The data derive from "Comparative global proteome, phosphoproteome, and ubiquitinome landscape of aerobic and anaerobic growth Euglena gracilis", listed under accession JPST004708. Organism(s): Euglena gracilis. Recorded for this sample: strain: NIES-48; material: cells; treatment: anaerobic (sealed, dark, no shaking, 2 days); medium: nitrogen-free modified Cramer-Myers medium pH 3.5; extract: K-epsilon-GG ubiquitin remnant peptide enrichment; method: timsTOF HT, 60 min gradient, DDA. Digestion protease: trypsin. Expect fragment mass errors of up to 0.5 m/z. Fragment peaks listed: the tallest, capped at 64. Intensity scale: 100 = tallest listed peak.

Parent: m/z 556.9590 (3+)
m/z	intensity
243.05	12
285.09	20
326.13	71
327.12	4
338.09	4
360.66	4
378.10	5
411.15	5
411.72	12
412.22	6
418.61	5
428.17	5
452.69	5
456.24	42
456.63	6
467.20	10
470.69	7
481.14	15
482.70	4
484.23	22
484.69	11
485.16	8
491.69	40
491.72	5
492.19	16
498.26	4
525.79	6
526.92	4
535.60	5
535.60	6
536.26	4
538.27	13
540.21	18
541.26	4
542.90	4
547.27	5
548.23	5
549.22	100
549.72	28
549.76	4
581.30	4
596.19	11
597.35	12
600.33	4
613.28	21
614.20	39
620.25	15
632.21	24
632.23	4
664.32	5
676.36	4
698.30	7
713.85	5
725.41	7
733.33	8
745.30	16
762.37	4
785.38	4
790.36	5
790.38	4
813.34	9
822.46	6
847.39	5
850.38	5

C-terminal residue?
K = lysine.

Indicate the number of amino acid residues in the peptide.
The peptide has 13 residues.

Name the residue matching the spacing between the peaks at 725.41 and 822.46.
The two peaks differ by 97.05; this matches proline (P), residue mass 97.05.

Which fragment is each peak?
597.35  y5
725.41  y6 +Q
822.46  y7 +P
411.72  y7++
713.85  y12++
620.25  b4
733.33  b5 +L
847.39  b6 +N
326.13  b2-H2O
596.19  b9-H2O++

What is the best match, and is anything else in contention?
K[+114.0429]TM[+15.9949]ELNPQHSIIK [probable]

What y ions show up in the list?
y5, y6, y7 and y12.

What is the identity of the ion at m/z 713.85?
The peak at m/z 713.85 belongs to y12++, i.e. the last 12 residues (TMELNPQHSIIK), charge 2+.